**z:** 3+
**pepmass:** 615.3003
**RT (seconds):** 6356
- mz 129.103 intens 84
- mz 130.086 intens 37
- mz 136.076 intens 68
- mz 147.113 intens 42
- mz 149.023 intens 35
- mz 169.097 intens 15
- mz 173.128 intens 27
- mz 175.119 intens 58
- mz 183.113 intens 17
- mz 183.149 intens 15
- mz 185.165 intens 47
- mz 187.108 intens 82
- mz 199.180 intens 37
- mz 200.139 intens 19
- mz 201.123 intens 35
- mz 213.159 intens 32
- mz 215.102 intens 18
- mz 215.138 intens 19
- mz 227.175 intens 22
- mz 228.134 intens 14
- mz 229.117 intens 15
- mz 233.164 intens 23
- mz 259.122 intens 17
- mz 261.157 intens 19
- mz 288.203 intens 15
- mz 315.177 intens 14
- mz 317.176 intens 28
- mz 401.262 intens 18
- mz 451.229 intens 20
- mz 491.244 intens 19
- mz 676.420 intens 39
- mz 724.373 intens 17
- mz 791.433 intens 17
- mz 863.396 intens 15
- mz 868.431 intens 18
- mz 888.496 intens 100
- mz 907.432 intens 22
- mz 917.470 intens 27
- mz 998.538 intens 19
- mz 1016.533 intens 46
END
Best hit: DDKFIYAVGC(+57.02)TEALNK - about even, 60%; else something else - about even, 40%
Measured neutral mass: 1842.879 Da
Fragment assignments: {"y1-H2O": 129.10, "y1-NH3": 130.09, "immonium Y": 136.08, "y1": 147.11, "y2": 261.16}

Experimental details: The biological source of the sample is Schistosoma mansoni. Experimental condition: material: male posterior third (back end); time: adult, 45 days after mouse infection; sex: male. Cleavage enzyme: trypsin.